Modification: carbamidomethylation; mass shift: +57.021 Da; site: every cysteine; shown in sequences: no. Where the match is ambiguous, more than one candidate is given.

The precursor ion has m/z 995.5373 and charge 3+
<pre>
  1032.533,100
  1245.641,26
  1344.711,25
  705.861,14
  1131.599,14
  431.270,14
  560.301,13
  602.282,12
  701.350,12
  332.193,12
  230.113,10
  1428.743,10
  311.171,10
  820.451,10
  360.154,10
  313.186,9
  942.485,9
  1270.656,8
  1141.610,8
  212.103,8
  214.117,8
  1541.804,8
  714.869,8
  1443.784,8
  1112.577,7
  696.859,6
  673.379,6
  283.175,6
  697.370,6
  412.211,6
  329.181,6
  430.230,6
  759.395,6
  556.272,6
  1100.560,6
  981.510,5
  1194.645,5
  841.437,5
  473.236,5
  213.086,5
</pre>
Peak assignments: 332.193 y3 +GQK; 560.301 y5 +EV; 673.379 y6 +I; 820.451 y7 +F; 1032.533 y9 +PD; 1131.599 y10 +V; 1245.641 y11 +N; 1344.711 y12 +V; 1443.784 y13 +V; 230.113 b3 +GAT; 329.181 b4 +V; 430.230 b5 +T; 759.395 b9; 1141.610 b13; 1270.656 b14 +E; 1428.743 b16 +TG; 714.869 b16^2; 1541.804 b17 +L; 212.103 b3-H2O; 311.171 b4-H2O; 556.272 b7-H2O; 705.861 b16-H2O^2; 213.086 internal PD; 214.117 internal VN; 283.175 internal GKP; 313.186 internal VVN; 360.154 internal PDF; 473.236 internal PDFI; 602.282 internal PDFIE; 701.350 internal PDFIEV
Possible sequences:
* GATVTGSGKPATLETGLVVNVPDFIEVGQK (high, 99%)
PTMs: none
Calculated monoisotopic mass: 2983.5866 Da
Share of listed intensity explained: 85%
Bonds covered: 16 of 29
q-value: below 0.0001
From protein: Elongation factor P (efp, Q8DSE7)
Location: 143-172
Organism: Streptococcus mutans
Neutral mass: 2983.590 Da
Order not shown by the fragments: G1-T3, G6-K9, P10-L13, T15-G16, P22-D23, E26-V27, G28-K30

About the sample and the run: This sample is of Streptococcus mutans serotype C origin. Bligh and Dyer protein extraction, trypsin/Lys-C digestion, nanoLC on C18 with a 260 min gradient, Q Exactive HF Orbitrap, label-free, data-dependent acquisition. Conditions of this sample: material: cytoplasmic membrane; medium: Terleckyj defined medium; genotype: sfp deletion. For digestion, trypsin was used. The data come from Q Exactive HF.